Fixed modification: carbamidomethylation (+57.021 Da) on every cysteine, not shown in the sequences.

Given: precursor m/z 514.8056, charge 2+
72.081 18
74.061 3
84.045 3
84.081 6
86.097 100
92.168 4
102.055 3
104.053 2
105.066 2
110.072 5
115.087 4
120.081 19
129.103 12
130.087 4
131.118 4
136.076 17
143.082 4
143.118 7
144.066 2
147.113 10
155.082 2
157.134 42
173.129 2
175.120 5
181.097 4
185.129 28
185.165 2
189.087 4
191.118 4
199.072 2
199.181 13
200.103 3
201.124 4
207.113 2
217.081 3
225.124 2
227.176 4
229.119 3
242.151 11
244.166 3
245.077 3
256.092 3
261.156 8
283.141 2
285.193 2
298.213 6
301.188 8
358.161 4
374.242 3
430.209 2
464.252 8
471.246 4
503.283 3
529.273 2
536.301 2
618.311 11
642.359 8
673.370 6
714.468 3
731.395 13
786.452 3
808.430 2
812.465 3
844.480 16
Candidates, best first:
  ALLIDELNK (firm)
Elemental formula: C46H81N11O15
Monoisotopic mass: 1027.5914 Da
Mass error: +5.1 ppm
Explained intensity: 61%
Cleavages seen: 7 of 8
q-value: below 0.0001
Protein match: Anillin (Anln, Q8K298)
Residues: 766-774
Taxon: Mus musculus
Residues whose order the peaks leave open: A1-L2
Ion assignments: imm. E-H2O 84.045; imm. K-NH3 84.081; imm. L/I 86.097; imm. E 102.055; y1-H2O 129.103; y1-NH3 130.087; y1 147.113; a2 157.134; b2 185.129; int. LL-CO 199.181; int. ID-CO 201.124; int. DE-CO 217.081; int. LL 227.176; int. ID 229.119; int. DE 245.077; y2 261.156; b3 298.213; int. IDE 358.161; y3 374.242; int. LIDE 471.246; y4 503.283; y5 618.311; y6 731.395; y7 844.480

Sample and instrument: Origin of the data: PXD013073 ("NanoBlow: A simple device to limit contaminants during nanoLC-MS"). Sample from Mus musculus. Conditions of this sample: material: brain tryptic digest; dose: 100 ng peptide injected. Digestion was done with trypsin. Fragmentation: HCD; instrument: Q Exactive.